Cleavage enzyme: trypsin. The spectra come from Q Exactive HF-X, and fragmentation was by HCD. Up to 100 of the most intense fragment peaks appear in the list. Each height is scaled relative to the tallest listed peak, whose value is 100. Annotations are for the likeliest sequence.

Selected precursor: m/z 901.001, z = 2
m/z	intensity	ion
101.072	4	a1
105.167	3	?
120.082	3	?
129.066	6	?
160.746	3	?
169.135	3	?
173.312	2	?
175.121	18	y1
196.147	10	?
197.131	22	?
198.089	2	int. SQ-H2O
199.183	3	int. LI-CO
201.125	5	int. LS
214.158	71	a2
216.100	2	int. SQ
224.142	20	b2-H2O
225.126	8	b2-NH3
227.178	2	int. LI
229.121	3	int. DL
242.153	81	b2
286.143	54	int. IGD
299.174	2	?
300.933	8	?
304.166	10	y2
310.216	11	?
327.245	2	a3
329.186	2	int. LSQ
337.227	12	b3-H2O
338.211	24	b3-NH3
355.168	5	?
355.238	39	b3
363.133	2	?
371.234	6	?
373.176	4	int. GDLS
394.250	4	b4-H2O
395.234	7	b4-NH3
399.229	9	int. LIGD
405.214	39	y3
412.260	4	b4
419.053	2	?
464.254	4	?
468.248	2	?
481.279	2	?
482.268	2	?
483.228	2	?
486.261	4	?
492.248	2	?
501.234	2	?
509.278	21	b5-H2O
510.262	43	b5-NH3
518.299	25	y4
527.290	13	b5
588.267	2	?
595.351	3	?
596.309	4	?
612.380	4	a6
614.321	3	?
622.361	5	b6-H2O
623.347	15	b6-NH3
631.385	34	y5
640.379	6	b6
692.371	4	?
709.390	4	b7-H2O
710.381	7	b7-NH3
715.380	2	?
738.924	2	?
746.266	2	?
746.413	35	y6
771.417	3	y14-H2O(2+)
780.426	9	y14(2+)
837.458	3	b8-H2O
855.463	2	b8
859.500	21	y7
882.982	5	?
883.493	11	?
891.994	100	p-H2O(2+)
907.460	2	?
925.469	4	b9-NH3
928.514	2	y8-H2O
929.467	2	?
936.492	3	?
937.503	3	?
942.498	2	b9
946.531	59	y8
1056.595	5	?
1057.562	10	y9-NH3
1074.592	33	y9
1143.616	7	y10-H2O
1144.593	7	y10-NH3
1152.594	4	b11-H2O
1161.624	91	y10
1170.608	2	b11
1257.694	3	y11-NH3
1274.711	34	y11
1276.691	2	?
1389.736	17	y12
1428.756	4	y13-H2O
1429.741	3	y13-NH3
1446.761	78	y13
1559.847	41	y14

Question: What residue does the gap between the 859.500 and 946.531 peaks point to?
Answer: For a gap of 87.031, the match is serine (S), with residue mass 87.032.

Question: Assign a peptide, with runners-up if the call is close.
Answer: QLIGDLSQSIDLLTER, 99%

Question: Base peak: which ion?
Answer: It is p-H2O(2+) at m/z 891.994: the whole peptide after loss of water.

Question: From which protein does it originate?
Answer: Acetolactate synthase AlsS (alsS, A0AB35G2H1, Leuconostoc gelidum), residues 320 to 335 (not unique: other genes encoding it, 2).